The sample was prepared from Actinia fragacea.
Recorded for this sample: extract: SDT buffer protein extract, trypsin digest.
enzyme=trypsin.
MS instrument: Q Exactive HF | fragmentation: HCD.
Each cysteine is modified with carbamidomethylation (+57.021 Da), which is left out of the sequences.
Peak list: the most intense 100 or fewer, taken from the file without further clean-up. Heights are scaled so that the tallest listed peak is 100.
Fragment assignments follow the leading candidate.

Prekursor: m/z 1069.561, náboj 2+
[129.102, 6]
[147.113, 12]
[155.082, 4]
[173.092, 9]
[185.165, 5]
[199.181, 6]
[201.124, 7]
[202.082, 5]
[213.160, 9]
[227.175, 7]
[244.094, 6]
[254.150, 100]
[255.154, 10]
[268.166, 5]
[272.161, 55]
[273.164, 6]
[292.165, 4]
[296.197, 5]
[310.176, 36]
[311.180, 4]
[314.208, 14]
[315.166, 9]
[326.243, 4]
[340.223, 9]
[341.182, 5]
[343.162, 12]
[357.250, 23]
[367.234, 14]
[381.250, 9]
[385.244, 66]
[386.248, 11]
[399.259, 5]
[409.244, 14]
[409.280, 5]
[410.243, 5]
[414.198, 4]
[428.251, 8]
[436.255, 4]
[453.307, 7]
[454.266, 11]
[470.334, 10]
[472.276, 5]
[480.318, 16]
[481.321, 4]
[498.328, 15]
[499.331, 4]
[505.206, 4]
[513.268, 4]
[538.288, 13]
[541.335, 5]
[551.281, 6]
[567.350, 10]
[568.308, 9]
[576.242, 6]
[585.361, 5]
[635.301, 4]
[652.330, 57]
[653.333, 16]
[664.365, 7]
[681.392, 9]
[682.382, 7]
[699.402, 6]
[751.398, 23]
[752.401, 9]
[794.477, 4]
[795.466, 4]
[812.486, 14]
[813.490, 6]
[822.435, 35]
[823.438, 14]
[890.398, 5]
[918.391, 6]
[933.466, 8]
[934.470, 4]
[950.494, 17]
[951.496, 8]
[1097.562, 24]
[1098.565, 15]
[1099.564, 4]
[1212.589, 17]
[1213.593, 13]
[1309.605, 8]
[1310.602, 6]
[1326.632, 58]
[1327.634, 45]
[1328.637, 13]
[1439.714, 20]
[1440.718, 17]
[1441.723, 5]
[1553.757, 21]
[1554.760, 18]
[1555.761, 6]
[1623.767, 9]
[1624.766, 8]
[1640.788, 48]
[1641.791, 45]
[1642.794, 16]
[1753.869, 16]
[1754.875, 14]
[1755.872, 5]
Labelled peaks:
147.113 y1+
310.176 y2+
409.244 y3+
538.288 y4+
652.330 y5+
751.398 y6+
822.435 y7+
950.494 y8+
1097.562 y9+
1212.589 y10+
1326.632 y11+
1439.714 y12+
1553.757 y13+
472.276 b5+
585.361 b6+
699.402 b7+
812.486 b8+
129.102 y1-H2O+
292.165 y2-H2O+
635.301 y5-NH3+
933.466 y8-NH3+
1309.605 y11-NH3+
454.266 b5-H2O+
567.350 b6-H2O+
681.392 b7-H2O+
682.382 b7-NH3+
794.477 b8-H2O+
795.466 b8-NH3+
296.197 internal TVL-H2O
314.208 internal TVL
343.162 internal IND
414.198 internal AVNE
505.206 internal NDFQ
311.180 y2+ M+1
653.333 y5+ M+1
752.401 y6+ M+1
813.490 b8+ M+1
823.438 y7+ M+1
934.470 y8-NH3+ M+1
951.496 y8+ M+1
1098.565 y9+ M+1
1099.564 y9+ M+2
1213.593 y10+ M+1
1310.602 y11-NH3+ M+1
1327.634 y11+ M+1
1328.637 y11+ M+2
1440.718 y12+ M+1
1441.723 y12+ M+2
1554.760 y13+ M+1
1555.761 y13+ M+2
Proposed sequence: TTVLGLNINDFQAVNEVYK
How sure: moderate, 65%
Also possible: TTVLLGNINDFQAVNEVYK (very weak, 5%); other (very weak, 30%)
The peaks leave doubt about the order of one residue pair.
Neutral mass: 2137.107 Da